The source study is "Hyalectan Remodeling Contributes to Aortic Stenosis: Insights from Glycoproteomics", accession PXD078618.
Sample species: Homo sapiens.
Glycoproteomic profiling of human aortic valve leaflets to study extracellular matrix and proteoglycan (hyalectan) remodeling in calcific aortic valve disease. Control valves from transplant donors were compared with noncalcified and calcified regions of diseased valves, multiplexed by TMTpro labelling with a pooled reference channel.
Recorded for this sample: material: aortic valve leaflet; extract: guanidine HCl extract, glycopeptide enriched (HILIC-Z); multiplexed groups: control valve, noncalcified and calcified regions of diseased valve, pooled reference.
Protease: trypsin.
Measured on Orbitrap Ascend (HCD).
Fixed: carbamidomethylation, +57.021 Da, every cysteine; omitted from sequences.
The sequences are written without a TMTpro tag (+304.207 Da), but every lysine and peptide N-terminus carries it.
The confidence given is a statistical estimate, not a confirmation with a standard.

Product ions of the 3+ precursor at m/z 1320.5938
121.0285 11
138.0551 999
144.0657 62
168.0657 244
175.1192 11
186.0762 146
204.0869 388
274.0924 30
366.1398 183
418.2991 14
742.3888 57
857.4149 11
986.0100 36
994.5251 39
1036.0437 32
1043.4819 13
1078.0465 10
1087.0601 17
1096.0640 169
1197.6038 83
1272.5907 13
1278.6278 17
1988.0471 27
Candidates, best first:
1. LANLTQGEDQYYLR plus an N-glycan near 1972 Da; its composition is open 90%
Neutral mass: 3958.760 Da
What each peak is: 175.1192 is y1; 742.3888 is y5; 857.4149 is y6; 1043.4819 is y8; 1272.5907 is y10; 418.2991 is b1; 138.0551 is ox HexNAc fragment; 144.0657 is ox HexNAc fragment; 168.0657 is ox HexNAc-2H2O; 186.0762 is ox HexNAc-H2O; 204.0869 is ox HexNAc; 366.1398 is ox HexHexNAc; 994.5251 is Y0²⁺; 1096.0640 is Y1²⁺; 1197.6038 is Y2²⁺; 1278.6278 is Y3²⁺; 1988.0471 is Y0